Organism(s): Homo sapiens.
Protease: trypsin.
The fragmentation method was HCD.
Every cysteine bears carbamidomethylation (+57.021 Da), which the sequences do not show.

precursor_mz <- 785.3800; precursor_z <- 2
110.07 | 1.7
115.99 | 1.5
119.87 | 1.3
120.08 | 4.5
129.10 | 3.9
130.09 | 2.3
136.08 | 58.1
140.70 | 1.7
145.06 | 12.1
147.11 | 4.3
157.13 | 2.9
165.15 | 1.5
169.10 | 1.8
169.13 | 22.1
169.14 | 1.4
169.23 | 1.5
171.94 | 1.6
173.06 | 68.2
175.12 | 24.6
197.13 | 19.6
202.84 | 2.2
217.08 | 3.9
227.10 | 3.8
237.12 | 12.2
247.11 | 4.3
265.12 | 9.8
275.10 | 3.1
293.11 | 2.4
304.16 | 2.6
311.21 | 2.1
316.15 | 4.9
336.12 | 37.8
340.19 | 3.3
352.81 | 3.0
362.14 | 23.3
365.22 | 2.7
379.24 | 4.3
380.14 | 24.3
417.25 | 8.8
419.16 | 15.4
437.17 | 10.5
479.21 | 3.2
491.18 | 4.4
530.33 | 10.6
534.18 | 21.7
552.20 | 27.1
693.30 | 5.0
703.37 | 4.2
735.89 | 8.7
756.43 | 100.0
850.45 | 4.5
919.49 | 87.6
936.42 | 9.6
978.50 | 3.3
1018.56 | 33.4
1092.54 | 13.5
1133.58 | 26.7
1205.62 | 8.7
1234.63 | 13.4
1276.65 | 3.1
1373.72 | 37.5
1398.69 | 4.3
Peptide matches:
1. [Carbamyl]-EYTDVYPEIIER - 99%
Mods: carbamylation on the N-terminus | Chemical formula: C70H104N16O25 | Monoisotopic mass: 1568.7359 Da | Precursor mass error: +6.1 ppm | Explained intensity: 76% | Order not fixed by the main ion series: P7-E8
Ion assignments: 136.08 = imm(Y), 145.06 = a1, 173.06 = b1, 175.12 = y1, 217.08 = int TD, 227.10 = int PE, 237.12 = int YT-CO, 247.11 = int YT-H2O, 265.12 = int YT, 304.16 = y2, 316.15 = int TDV, 336.12 = b2, 340.19 = int PEI, 362.14 = int YTD-H2O, 380.14 = int YTD, 417.25 = y3, 419.16 = b3-H2O, 437.17 = b3, 479.21 = int YTDV, 530.33 = y4, 534.18 = b4-H2O, 552.20 = b4, 756.43 = y6, 919.49 = y7, 1018.56 = y8, 1133.58 = y9, 1234.63 = y10